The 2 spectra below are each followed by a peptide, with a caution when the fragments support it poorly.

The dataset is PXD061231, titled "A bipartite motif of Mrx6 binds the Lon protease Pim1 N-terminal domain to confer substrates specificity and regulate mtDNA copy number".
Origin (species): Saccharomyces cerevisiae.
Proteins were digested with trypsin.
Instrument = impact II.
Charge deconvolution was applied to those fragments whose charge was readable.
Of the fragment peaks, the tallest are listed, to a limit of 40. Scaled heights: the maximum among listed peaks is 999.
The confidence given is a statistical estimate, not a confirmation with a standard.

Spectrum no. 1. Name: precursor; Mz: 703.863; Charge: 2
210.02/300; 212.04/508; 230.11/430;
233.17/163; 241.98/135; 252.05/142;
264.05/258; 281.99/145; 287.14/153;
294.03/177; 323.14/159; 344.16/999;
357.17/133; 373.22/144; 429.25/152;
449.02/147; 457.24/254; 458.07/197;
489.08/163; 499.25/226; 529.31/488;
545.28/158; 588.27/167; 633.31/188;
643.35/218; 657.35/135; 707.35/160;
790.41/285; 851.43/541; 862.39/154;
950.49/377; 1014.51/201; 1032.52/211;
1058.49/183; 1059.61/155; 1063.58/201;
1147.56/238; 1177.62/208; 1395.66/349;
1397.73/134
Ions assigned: 230.11: b2, 344.16: b3, 457.24: b4, 633.31: y6, 851.43: y8, 950.49: y9, 1014.51: b10-NH3, 1063.58: y10, 1177.62: y11
Plausible peptides:
1. TQNLVFASLGNDK 60%

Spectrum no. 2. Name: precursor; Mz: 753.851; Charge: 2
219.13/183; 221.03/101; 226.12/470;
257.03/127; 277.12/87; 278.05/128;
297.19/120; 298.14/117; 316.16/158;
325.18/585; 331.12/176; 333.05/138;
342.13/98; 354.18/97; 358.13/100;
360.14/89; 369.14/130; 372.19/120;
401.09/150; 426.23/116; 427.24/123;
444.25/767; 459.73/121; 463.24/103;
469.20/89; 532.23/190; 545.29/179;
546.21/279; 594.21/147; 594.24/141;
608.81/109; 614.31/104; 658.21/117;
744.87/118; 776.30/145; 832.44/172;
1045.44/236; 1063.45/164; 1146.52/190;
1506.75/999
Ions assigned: 219.13: y2, 331.12: b3, 358.13: int NEN, 426.23: y4-H2O, 444.25: y4, 545.29: y5, 546.21: b5, 776.30: b7, 1045.44: b10-H2O, 1063.45: b10
Plausible peptides:
1. SNENTTESVTPQVT 90%
Mods: none